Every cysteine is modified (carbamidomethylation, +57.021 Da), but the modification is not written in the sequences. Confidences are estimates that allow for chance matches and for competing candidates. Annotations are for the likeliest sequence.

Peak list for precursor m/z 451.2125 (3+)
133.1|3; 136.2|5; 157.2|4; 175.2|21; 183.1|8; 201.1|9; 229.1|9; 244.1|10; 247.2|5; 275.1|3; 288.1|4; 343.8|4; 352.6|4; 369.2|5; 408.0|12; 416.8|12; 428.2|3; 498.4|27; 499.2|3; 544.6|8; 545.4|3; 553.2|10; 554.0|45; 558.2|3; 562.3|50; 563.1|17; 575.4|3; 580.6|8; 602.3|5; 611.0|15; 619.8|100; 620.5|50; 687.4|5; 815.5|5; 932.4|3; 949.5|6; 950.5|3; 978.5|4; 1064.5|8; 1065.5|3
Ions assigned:
mz,ion
136.2,imm. Y
157.2,y1-H2O
175.2,y1
201.1,a2
229.1,b2
288.1,y4^2
343.8,y5-H2O^2
352.6,y5^2
416.8,y6^2
428.2,y3-H2O
498.4,y7^2
553.2,y8-H2O^2
558.2,y4-NH3
562.3,y8^2
575.4,y4
611.0,y9-H2O^2
619.8,y9^2
978.5,y7-NH3
Rank 1: IDQYQEERDR
Conf.: 99%
Runners-up: none
Modifications: none; Molecular formula: C55H86N18O22; Cleavages seen: 7 of 9; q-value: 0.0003; From protein: Cyclic nucleotide-binding domain-containing protein (eshA, A0A1P8QJB3); Location: 192-201; Precursor neutral mass: 1350.616 Da; Order not shown by the fragments: E7-D9

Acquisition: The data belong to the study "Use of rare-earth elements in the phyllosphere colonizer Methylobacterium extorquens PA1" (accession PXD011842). Species of origin: Methylorubrum extorquens PA1. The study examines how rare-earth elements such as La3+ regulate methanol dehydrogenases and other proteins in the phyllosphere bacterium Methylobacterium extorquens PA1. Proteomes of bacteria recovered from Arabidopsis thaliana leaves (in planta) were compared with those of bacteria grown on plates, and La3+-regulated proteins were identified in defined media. Experimental condition: strain: PA1; material: bacterial cells. Peptides were generated by digestion with trypsin. Fragment spectra were generated by HCD and measured on Orbitrap Fusion. Fragment m/z values are accurate only to about 0.5.